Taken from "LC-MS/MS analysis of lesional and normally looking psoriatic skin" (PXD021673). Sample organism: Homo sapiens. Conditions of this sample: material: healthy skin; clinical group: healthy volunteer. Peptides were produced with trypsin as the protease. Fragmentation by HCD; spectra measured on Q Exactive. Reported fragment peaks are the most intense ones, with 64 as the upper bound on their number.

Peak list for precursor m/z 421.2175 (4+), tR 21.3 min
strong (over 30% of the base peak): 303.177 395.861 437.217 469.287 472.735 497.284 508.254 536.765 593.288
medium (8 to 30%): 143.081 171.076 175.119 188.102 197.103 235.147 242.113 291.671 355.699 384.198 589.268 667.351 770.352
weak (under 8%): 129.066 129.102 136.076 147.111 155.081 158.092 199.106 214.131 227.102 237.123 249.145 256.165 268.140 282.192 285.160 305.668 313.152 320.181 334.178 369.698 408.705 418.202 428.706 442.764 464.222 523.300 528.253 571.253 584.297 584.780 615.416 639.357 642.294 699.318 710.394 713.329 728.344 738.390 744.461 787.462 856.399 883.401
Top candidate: GRP[+15.9949]GLP[+15.9949]GAAGARGNDGAR
Chance of being right: 0.75
Competing matches: nothing close
Peak labels:
129.066 → internal-GA
143.081 → internal-AA
158.092 → y1-NH3
171.076 → internal-P[+15.9949]G
175.119 → y1
197.103 → b2-NH3
214.131 → b2
242.113 → internal-P[+15.9949]GA
249.145 → b5(2+)
303.177 → y3
305.668 → b6(2+)
313.152 → internal-P[+15.9949]GAA
334.178 → b7(2+)
369.698 → b8(2+)
384.198 → b4
395.861 → y13(3+)
408.705 → y8(2+)
418.202 → y4
428.706 → y9-NH3(2+)
437.217 → y9(2+)
464.222 → y10-NH3(2+)
469.287 → a5
472.735 → y10(2+)
497.284 → b5
508.254 → y11(2+)
528.253 → y12-NH3(2+)
536.765 → y12(2+)
571.253 → y6-H2O
584.780 → y13-NH3(2+)
589.268 → y6
593.288 → y13(2+)
639.357 → a7
667.351 → b7
710.394 → a8
728.344 → y7-NH3
738.390 → b8
856.399 → y9-NH3